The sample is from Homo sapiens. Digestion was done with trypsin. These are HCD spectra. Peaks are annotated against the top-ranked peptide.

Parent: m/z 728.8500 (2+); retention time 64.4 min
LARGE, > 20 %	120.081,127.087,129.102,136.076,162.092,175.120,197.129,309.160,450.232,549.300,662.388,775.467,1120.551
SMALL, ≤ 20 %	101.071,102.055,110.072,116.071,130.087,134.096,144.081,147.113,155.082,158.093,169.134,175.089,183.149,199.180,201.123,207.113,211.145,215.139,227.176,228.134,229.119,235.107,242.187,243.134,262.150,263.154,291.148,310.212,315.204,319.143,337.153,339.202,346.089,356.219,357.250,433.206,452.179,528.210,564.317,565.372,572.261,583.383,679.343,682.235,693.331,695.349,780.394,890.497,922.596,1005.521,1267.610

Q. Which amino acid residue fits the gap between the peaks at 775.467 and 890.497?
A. The distance between the peaks is 115.030, which fits the residue mass of aspartate (D), 115.027.

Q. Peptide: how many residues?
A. Peptide length = 12 residues.

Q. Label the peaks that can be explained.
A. y1 +R 175.120, y2 +S 262.150, y4 +ST 450.232, y5 +V 549.300, y6 +L 662.388, y7 +L 775.467, y8 +D 890.497, y9 +D 1005.521, y10 +D 1120.551, y11 +F 1267.610, b2 +[Acetyl]-FF 337.153, b3 +D 452.179, b5 +DD 682.235, y1-NH3 158.093, y4-NH3 433.206, b2-H2O 319.143, a1 162.092, a2 309.160, internal-LL-CO 199.180, internal-DL-CO 201.123, internal-LL 227.176, internal-DL 229.119, internal-DDD 346.089, immonium F 120.081

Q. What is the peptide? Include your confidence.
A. [Acetyl]-FFDDDLLVSTSR (firm)

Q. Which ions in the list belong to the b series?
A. b2, b3 and b5.

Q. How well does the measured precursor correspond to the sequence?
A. Theoretical m/z = 728.8514, thus error = -1.9 ppm.